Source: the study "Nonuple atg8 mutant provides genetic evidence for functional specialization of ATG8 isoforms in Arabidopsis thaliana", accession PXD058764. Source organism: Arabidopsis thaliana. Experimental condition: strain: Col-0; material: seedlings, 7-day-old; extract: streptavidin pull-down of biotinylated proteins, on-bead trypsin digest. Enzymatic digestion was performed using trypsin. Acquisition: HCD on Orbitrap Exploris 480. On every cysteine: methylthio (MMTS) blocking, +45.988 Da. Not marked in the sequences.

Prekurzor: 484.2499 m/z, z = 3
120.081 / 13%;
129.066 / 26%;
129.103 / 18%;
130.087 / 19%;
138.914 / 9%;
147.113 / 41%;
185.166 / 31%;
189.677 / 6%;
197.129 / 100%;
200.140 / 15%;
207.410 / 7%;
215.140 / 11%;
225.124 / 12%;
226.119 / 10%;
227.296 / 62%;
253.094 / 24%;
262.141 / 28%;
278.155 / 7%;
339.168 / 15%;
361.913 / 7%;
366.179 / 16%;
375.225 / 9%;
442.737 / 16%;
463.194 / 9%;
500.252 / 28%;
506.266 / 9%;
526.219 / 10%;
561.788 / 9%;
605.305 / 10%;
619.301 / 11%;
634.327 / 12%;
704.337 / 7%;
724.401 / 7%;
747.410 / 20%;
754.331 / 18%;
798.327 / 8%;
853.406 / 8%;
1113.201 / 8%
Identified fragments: 197.129 -> a2; 147.113 -> y1; 500.252 -> y8^2; 262.141 -> y2; 253.094 -> DH internal; 747.410 -> y6; 130.087 -> y1-NH3; 129.103 -> y1-H2O; 366.179 -> LDH internal; 442.737 -> y7^2; 339.168 -> b3; 634.327 -> y5; 225.124 -> b2; 605.305 -> y10-NH3^2; 375.225 -> y3; 506.266 -> y4; 704.337 -> b6
Candidate: [Glu->pyro-Glu]-EINLDHLQMLDK, moderate
Precursor neutral mass: 1449.728 Da